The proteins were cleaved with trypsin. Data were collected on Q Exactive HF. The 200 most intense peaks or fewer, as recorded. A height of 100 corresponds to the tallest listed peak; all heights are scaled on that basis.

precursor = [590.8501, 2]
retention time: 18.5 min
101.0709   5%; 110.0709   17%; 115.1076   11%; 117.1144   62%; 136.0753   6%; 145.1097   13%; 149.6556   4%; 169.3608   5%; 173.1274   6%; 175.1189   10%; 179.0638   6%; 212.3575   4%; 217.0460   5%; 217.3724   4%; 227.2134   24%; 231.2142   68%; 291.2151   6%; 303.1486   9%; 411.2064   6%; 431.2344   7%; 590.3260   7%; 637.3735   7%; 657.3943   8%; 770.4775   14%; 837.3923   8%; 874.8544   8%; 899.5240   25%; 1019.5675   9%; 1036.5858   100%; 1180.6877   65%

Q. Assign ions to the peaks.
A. y(1)+ (175.12), y(3)+ (431.23), y(5)+ (657.39), y(6)+ (770.48), y(7)+ (899.52), b(2)+ (411.21), b(4)+ (637.37), precursor+ (1180.69), Imm-Q (101.07), Imm-H (110.07), tag ion (145.11), reporter ion (115.11), reporter ion (117.11)

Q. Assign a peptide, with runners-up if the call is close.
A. [iTRAQ4plex]-HELLLQQR
Confidence: high, 99%

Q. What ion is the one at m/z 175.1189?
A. At m/z 175.1189: y(1)+, corresponding to the last residue (R), charge 1+.

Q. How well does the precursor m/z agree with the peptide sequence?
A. +0.9 ppm, based on a calculated m/z of 590.8496.